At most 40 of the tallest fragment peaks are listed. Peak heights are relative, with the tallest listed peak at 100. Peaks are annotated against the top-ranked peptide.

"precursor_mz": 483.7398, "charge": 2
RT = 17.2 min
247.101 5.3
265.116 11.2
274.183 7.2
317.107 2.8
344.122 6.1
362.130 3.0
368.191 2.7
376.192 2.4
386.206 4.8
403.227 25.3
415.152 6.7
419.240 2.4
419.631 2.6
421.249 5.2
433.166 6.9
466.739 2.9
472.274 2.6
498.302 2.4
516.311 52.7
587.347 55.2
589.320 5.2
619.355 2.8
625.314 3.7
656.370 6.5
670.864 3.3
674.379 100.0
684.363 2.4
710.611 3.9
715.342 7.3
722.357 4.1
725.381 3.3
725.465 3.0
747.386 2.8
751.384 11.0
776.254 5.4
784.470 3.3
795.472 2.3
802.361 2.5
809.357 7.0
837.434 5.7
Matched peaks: 274.183 -> y2 +VR, 403.227 -> y3 +E, 516.311 -> y4 +L, 587.347 -> y5 +A, 674.379 -> y6 +S, 837.434 -> y7 +Y, 498.302 -> y4-H2O, 656.370 -> y6-H2O, 362.130 -> b3-H2O, 433.166 -> b4-H2O, 265.116 -> a2
Best candidate: EYSALEVR - 0.99
Modifications: none | Precursor mass error: -17.3 ppm | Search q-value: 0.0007 | Protein's organism: Periconia digitata

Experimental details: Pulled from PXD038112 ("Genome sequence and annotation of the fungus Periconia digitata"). The sample is from Periconia digitata. Recorded for this sample: strain: Y3 (CNCM I-4278); material: mycelium. The proteins underwent trypsin digestion. Instrument | timsTOF Pro.